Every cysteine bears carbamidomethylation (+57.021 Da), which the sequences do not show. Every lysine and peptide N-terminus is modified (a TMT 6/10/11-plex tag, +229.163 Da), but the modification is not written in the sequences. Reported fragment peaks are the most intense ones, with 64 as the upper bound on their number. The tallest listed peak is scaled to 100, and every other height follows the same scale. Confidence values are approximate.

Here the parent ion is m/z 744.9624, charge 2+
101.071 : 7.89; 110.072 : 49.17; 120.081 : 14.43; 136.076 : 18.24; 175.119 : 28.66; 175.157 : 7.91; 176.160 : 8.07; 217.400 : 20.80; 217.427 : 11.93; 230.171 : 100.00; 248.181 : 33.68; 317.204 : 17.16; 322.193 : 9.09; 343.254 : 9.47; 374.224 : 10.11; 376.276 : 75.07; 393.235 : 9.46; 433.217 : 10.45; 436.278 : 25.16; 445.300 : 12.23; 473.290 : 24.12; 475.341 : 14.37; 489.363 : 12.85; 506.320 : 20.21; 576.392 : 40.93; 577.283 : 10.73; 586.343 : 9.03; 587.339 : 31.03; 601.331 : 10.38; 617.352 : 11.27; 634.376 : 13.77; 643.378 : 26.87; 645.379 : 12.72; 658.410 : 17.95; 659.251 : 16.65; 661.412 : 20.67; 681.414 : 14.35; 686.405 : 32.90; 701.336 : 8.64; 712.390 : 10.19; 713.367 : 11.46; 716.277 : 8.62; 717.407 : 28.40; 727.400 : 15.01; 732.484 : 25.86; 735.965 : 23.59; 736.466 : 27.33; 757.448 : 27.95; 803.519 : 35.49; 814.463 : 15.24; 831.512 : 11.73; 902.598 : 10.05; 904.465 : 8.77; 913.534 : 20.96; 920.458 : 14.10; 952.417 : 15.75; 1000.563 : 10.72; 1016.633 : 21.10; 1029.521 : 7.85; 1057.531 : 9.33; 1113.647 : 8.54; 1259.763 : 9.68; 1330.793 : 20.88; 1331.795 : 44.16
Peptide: SGVNVAGVSLK - 0.99
Mods: only the fixed ones | Error: +1.7 ppm | Bonds covered: 10 of 10 | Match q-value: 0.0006
Fragment matches: 376.276: y(1); 489.363: y(2); 576.392: y(3); 732.484: y(5); 803.519: y(6); 902.598: y(7); 1016.633: y(8); 317.204: b(1); 374.224: b(2); 473.290: b(3); 587.339: b(4); 686.405: b(5); 757.448: b(6); 814.463: b(7); 913.534: b(8); 1000.563: b(9); 1113.647: b(10); 445.300: a(3); 658.410: a(5); 735.965: p-H2O++; 230.171: intact tag; 736.466: p-H2O++ iso1

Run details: The origin of the sample is Rattus norvegicus. Recorded for this sample: material: adenohypophysis; multiplexed conditions: negative control and GnRH (gonadorelin) treated. Cleavage enzyme: trypsin. Note that the data were acquired on Q Exactive HF with HCD fragmentation.